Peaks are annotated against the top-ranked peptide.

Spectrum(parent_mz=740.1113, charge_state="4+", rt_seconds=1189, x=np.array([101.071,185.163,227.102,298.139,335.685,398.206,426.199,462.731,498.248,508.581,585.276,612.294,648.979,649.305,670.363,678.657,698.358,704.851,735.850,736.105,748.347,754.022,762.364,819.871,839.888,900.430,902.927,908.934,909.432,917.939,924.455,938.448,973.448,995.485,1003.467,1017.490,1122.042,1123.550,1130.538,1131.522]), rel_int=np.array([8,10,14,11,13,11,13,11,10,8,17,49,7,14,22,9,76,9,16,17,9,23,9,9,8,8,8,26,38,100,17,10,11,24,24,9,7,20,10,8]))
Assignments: 704.851 = y11++, 762.364 = y12++ +D, 508.581 = y12+++, 819.871 = y13++ +D, 917.939 = y15++ +PV, 612.294 = y15+++, 1017.490 = y17++ +AQ, 678.657 = y17+++, 1130.538 = y19++ +PE, 754.022 = y19+++, 585.276 = b6, 698.358 = b7 +I, 398.206 = b8++ +P, 924.455 = b9 +E, 462.731 = b9++, 995.485 = b10 +A, 498.248 = b10++, 1123.550 = b11 +Q, 900.430 = b17++, 908.934 = y15-H2O++, 909.432 = y15-NH3++, 973.448 = y16-NH3++, 1122.042 = y19-NH3++, 101.071 = a2, 670.363 = a7, 735.850 = p-NH3++++, 227.102 = int(PE), 298.139 = int(PEA), 426.199 = int(PEAQ), 736.105 = p-NH3++++ isotope
Best hit: AGRGENIPEAQPVDDSYDARRLEENR
Confidence: 0.90
Calculated monoisotopic mass: 2956.4023 Da; Precursor error: +4.6 ppm; Backbone bonds with an ion: 10 of 25; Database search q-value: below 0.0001; Protein's organism: Akkermansia muciniphila; Residues whose order the peaks leave open: A1-N6, P12-V13, S16-Y17, D18-R26

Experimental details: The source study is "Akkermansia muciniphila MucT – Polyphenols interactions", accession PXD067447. The origin of the sample is Akkermansia muciniphila ATCC BAA-835. Sample details: strain: MucT (ATCC BAA-835); material: cells; medium: basal medium; treatment: vehicle control; time: 12 h. Digest: trypsin. Tandem mass spectra were obtained on Orbitrap Exploris 480 by means of HCD fragmentation.